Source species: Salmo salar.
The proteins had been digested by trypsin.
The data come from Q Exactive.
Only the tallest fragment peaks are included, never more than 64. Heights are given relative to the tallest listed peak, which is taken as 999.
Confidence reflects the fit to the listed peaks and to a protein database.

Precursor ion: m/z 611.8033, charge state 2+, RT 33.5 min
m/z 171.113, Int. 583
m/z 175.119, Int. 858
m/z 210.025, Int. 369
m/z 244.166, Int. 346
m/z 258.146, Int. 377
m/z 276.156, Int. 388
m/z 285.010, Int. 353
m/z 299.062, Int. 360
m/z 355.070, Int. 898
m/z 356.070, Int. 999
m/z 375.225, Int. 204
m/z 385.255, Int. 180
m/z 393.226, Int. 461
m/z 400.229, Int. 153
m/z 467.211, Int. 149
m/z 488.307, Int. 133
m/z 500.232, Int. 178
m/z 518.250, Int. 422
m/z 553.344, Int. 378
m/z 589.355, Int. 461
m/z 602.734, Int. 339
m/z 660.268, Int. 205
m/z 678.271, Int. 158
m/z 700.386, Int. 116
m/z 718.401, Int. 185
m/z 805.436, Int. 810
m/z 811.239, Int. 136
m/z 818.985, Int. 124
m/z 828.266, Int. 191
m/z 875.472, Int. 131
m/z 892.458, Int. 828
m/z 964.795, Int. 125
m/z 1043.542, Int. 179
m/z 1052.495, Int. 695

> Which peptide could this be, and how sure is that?
AVC(+57.02)SSETLVEK (0.99)

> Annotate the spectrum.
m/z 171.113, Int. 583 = b2
m/z 175.119, Int. 858 = ?
m/z 210.025, Int. 369 = ?
m/z 244.166, Int. 346 = ?
m/z 258.146, Int. 377 = y2-H2O
m/z 276.156, Int. 388 = y2
m/z 285.010, Int. 353 = ?
m/z 299.062, Int. 360 = ?
m/z 355.070, Int. 898 = ?
m/z 356.070, Int. 999 = ?
m/z 375.225, Int. 204 = y3
m/z 385.255, Int. 180 = ?
m/z 393.226, Int. 461 = ?
m/z 400.229, Int. 153 = ?
m/z 467.211, Int. 149 = ?
m/z 488.307, Int. 133 = y4
m/z 500.232, Int. 178 = ?
m/z 518.250, Int. 422 = ?
m/z 553.344, Int. 378 = ?
m/z 589.355, Int. 461 = y5
m/z 602.734, Int. 339 = ?
m/z 660.268, Int. 205 = ?
m/z 678.271, Int. 158 = ?
m/z 700.386, Int. 116 = y6-H2O
m/z 718.401, Int. 185 = y6
m/z 805.436, Int. 810 = y7
m/z 811.239, Int. 136 = ?
m/z 818.985, Int. 124 = ?
m/z 828.266, Int. 191 = ?
m/z 875.472, Int. 131 = ?
m/z 892.458, Int. 828 = y8
m/z 964.795, Int. 125 = ?
m/z 1043.542, Int. 179 = ?
m/z 1052.495, Int. 695 = y9